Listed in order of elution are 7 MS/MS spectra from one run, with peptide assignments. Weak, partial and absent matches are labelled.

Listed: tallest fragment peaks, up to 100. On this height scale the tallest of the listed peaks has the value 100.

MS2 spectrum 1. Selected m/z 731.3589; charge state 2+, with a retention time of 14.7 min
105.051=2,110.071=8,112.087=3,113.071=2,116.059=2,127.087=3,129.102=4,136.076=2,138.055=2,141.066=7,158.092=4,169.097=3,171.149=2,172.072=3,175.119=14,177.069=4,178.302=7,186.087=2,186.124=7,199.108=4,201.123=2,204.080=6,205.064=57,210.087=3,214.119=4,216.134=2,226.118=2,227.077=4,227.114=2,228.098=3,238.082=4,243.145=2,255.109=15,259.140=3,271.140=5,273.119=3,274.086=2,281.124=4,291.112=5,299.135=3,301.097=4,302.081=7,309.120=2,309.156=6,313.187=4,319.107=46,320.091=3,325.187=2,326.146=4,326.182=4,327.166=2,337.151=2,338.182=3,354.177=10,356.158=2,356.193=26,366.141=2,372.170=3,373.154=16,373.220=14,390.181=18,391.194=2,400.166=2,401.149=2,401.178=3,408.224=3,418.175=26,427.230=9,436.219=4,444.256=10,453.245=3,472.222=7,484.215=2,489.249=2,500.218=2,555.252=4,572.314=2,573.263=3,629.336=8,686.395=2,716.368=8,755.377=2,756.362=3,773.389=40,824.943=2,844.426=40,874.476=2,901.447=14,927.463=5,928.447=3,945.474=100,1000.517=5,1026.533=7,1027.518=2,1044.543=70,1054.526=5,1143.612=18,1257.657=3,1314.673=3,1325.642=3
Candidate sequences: {"M[+15.9949]GNVVTAGSGQAPTR": "99%"}
Cleavages seen: 13 of 14
Species: Scylla paramamosain
Termini: one end was not made by the enzyme
Peaks accounted for:
175.119 → y1
373.220 → y3
444.256 → y4
572.314 → y5
629.336 → y6
716.368 → y7
773.389 → y8
844.426 → y9
945.474 → y10
1044.543 → y11
1143.612 → y12
1257.657 → y13
1314.673 → y14
205.064 → b2
319.107 → b3
418.175 → b4
158.092 → y1-NH3
259.140 → y2-NH3
356.193 → y3-NH3
427.230 → y4-NH3
755.377 → y8-H2O
756.362 → y8-NH3
927.463 → y10-H2O
928.447 → y10-NH3
1026.533 → y11-H2O
1027.518 → y11-NH3
141.066 → b2-CH4SO
255.109 → b3-CH4SO
301.097 → b3-H2O
302.081 → b3-NH3
354.177 → b4-CH4SO
400.166 → b4-H2O
401.149 → b4-NH3
453.245 → b5-CH4SO
500.218 → b5-NH3
177.069 → a2
291.112 → a3
390.181 → a4
169.097 → AP internal
172.072 → GN internal
186.087 → GQ internal
186.124 → NV-CO internal
199.108 → PT internal
201.123 → VT internal
214.119 → NV internal
271.140 → GNV internal
273.119 → SGQ internal
313.187 → NVV internal
112.087 → immonium R-NH3

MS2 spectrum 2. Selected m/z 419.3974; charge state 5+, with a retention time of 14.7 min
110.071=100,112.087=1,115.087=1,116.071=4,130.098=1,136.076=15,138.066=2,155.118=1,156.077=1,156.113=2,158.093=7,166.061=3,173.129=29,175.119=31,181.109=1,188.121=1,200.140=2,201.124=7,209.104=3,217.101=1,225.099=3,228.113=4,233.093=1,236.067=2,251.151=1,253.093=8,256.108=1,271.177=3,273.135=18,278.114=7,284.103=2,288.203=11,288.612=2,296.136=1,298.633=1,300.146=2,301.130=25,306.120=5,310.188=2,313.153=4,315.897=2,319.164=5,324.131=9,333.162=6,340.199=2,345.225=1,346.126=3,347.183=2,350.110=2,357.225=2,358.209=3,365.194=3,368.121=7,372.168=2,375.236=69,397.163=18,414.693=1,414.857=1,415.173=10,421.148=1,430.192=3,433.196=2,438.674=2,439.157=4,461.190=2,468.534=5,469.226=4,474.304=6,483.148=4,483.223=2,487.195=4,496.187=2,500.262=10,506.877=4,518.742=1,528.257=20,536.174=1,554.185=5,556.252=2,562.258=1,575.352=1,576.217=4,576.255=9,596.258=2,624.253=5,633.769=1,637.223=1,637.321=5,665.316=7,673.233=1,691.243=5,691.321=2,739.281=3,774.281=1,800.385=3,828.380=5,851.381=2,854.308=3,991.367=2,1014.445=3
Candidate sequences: {"HYNIHYHADHDDTVSIR": "99%"}
Cleavages seen: 15 of 16
Termini: one end was not made by the enzyme
Peaks accounted for:
175.119 → y1
288.203 → y2
375.236 → y3
188.121 → y3++
474.304 → y4
575.352 → y5
301.130 → b2
415.173 → b3
528.257 → b4
665.316 → b5
333.162 → b5++
828.380 → b6
414.693 → b6++
483.223 → b7++
518.742 → b8++
576.255 → b9++
430.192 → b10+++
468.534 → b11+++
506.877 → b12+++
158.093 → y1-NH3
271.177 → y2-NH3
357.225 → y3-H2O
358.209 → y3-NH3
556.252 → y10-NH3++
397.163 → b3-H2O
273.135 → a2
500.262 → a4
637.321 → a5
800.385 → a6
173.129 → TV-CO internal
181.109 → HA-CO internal
201.124 → TV internal
209.104 → HA internal
225.099 → DH-CO internal
251.151 → IH internal
253.093 → DH internal
278.114 → YN internal
324.131 → HAD internal
365.194 → NIH internal
368.121 → DHD internal
372.168 → YHA internal
439.157 → ADHD internal
461.190 → HADH internal
483.148 → DHDD internal
487.195 → YHAD internal
110.071 → immonium H
112.087 → immonium R-NH3
136.076 → immonium Y

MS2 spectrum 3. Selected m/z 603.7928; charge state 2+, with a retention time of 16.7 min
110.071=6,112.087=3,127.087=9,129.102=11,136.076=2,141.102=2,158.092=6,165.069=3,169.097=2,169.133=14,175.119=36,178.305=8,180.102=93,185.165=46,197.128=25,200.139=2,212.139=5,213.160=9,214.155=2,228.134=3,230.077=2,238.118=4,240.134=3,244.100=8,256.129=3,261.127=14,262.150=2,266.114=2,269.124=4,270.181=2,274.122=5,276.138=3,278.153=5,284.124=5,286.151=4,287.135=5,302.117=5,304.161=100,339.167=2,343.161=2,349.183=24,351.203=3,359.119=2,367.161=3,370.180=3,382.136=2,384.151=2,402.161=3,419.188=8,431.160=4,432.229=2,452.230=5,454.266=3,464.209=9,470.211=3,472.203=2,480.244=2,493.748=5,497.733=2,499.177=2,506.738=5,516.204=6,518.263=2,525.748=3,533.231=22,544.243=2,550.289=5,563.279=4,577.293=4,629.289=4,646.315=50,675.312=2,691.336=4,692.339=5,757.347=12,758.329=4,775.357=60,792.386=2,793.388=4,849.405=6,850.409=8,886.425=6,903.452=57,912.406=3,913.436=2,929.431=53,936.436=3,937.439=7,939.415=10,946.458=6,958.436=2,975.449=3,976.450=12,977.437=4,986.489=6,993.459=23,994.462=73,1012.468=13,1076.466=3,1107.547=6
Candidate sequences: {"LM[+15.9949]K[+43.0058]ELNDER": "60%", "[+43.0058]-LM[+15.9949]KELNDER": "25%"}
Too few site-determining ions to place the modification firmly.
Peaks accounted for, taking the likeliest candidate:
175.119 → y1
304.161 → y2
419.188 → y3
533.231 → y4
646.315 → y5
775.357 → y6
946.458 → y7
261.127 → b2
432.229 → b3
158.092 → y1-NH3
286.151 → y2-H2O
287.135 → y2-NH3
402.161 → y3-NH3
516.204 → y4-NH3
629.289 → y5-NH3
757.347 → y6-H2O
758.329 → y6-NH3
929.431 → y7-NH3
1076.466 → y8-NH3
197.128 → b2-CH4SO
544.243 → b4-NH3
343.161 → LND internal
359.119 → NDE internal
472.203 → ELND internal
112.087 → immonium R-NH3

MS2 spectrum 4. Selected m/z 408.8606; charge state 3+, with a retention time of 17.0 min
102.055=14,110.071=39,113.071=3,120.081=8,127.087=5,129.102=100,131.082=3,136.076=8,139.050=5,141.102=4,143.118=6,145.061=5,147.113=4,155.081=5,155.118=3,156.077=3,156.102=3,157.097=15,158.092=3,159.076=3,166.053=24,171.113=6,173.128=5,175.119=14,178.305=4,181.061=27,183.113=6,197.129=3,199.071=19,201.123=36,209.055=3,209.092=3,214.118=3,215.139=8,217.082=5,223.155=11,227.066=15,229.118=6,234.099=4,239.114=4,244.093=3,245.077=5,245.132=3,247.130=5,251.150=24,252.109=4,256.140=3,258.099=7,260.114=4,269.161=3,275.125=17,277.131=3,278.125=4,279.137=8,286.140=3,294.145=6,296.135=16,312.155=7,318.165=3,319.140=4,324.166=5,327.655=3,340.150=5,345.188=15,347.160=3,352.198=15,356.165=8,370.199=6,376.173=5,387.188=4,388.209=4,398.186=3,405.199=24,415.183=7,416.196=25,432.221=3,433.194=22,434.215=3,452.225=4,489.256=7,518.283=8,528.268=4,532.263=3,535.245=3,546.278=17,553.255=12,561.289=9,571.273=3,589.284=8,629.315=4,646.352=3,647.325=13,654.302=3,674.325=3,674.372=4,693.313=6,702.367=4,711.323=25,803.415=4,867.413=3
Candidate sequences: {"EDIGVGTHHLM[+15.9949]": "99%"}
Cleavages seen: 9 of 10
Termini: one end was not made by the enzyme
Peaks accounted for:
166.053 → y1
279.137 → y2
416.196 → y3
553.255 → y4
277.131 → y4++
654.302 → y5
327.655 → y5++
711.323 → y6
356.165 → y6++
867.413 → y8
434.215 → y8++
245.077 → b2
415.183 → b4
571.273 → b6
215.139 → y2-CH4SO
352.198 → y3-CH4SO
398.186 → y3-H2O
489.256 → y4-CH4SO
535.245 → y4-H2O
245.132 → y4-CH4SO++
647.325 → y6-CH4SO
693.313 → y6-H2O
324.166 → y6-CH4SO++
347.160 → y6-H2O++
803.415 → y8-CH4SO
227.066 → b2-H2O
340.150 → b3-H2O
102.055 → a1
217.082 → a2
387.188 → a4
214.118 → GVG internal
278.125 → GTH-H2O internal
286.140 → DIG internal
296.135 → GTH internal
376.173 → THH internal
388.209 → HHL internal
433.194 → GTHH internal
110.071 → immonium H

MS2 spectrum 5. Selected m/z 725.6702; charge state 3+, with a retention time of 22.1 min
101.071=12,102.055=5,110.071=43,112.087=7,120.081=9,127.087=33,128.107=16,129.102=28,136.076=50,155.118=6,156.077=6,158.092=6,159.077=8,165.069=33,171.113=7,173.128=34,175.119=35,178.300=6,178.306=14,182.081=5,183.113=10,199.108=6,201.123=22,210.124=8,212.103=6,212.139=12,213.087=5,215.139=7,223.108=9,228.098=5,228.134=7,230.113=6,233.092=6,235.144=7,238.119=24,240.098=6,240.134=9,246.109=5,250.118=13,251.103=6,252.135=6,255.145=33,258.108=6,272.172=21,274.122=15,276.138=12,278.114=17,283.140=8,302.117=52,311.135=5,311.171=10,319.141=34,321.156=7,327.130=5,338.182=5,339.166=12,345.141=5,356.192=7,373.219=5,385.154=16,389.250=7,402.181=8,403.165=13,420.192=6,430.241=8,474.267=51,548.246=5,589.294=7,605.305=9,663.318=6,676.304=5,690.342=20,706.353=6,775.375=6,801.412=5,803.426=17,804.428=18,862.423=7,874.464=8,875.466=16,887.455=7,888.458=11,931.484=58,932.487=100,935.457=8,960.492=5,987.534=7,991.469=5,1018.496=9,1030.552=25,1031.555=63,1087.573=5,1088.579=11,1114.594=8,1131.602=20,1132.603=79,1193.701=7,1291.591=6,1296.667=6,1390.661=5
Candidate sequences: {"VTGSYNYVDSEGKVQTQHY": "95%"}
Cleavages seen: 9 of 18
Termini: one end was not made by the enzyme
Peaks accounted for:
182.081 → y1
319.141 → y2
548.246 → y4
676.304 → y5
775.375 → y6
960.492 → y8
1291.591 → y11
1390.661 → y12
201.123 → b2
183.113 → b2-H2O
240.134 → b3-H2O
173.128 → a2
101.071 → immonium Q
102.055 → immonium E
110.071 → immonium H
136.076 → immonium Y

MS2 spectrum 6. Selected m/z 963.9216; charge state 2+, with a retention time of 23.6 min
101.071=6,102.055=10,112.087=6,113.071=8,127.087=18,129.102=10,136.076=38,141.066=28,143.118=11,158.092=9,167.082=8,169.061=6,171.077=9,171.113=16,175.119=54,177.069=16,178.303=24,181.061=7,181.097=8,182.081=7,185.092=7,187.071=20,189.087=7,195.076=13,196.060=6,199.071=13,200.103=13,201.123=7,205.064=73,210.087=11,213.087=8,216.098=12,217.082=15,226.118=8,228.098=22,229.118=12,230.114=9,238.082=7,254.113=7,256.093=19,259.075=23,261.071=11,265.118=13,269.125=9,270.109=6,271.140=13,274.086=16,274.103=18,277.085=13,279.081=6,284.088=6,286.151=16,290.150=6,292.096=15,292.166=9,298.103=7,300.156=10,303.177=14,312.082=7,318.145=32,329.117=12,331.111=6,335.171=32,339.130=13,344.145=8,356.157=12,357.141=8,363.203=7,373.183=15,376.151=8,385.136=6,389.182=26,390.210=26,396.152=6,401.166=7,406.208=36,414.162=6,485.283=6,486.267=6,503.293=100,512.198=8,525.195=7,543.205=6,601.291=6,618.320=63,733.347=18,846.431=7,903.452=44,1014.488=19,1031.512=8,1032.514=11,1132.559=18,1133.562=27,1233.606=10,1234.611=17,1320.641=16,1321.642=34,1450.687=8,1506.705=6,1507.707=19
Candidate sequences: {"M[+15.9949]GSEGESTTQGLDDLSQR": "99%"}
Cleavages seen: 15 of 17
Termini: one end was not made by the enzyme
Peaks accounted for:
175.119 → y1
303.177 → y2
390.210 → y3
503.293 → y4
618.320 → y5
733.347 → y6
846.431 → y7
903.452 → y8
1031.512 → y9
1132.559 → y10
1233.606 → y11
1320.641 → y12
1506.705 → y14
205.064 → b2
292.096 → b3
158.092 → y1-NH3
286.151 → y2-NH3
373.183 → y3-NH3
485.283 → y4-H2O
486.267 → y4-NH3
601.291 → y5-NH3
1014.488 → y9-NH3
141.066 → b2-CH4SO
228.098 → b3-CH4SO
274.086 → b3-H2O
357.141 → b4-CH4SO
414.162 → b5-CH4SO
543.205 → b6-CH4SO
177.069 → a2
256.093 → GSE-H2O internal
274.103 → GSE internal
344.145 → LDD internal
401.166 → GLDD internal
101.071 → immonium Q
102.055 → immonium E
112.087 → immonium R-NH3
1032.514 → y9 iso1

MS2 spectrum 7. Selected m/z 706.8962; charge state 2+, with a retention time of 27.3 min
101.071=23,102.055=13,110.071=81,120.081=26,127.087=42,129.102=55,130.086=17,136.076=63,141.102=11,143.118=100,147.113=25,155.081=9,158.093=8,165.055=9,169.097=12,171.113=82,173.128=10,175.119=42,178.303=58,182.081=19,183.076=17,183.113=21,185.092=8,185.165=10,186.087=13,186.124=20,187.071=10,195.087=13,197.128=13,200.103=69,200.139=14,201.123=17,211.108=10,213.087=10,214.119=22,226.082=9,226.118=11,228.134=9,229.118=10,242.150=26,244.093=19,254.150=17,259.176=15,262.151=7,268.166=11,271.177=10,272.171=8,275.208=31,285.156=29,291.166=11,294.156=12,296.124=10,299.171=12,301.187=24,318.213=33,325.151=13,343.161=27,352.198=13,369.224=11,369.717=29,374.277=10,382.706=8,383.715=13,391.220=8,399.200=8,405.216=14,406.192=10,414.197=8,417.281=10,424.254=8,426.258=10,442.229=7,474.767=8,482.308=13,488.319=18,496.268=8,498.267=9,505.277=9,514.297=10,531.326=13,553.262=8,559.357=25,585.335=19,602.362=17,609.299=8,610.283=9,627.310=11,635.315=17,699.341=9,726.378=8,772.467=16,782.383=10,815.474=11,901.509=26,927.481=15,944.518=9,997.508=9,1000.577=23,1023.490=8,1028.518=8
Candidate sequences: {"GIAQVENVANVK[+43.0058]K": "90%"}
Cleavages seen: 9 of 12
Species: Scylla paramamosain
Peaks accounted for:
147.113 → y1
318.213 → y2
417.281 → y3
531.326 → y4
602.362 → y5
815.474 → y7
944.518 → y8
171.113 → b2
242.150 → b3
129.102 → y1-H2O
130.086 → y1-NH3
301.187 → y2-NH3
514.297 → y4-NH3
585.335 → y5-NH3
927.481 → y8-NH3
352.198 → b4-H2O
143.118 → a2
285.156 → NVA internal
299.171 → AQV internal
325.151 → VEN-H2O internal
343.161 → VEN internal
399.200 → NVAN internal
414.197 → ENVA internal
442.229 → VENV internal
101.071 → immonium Q
102.055 → immonium E

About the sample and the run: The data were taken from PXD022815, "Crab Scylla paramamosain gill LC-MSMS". Species of origin: Scylla paramamosain. Digestion enzyme: trypsin. Spectra from Orbitrap Fusion Lumos, fragmentation method HCD.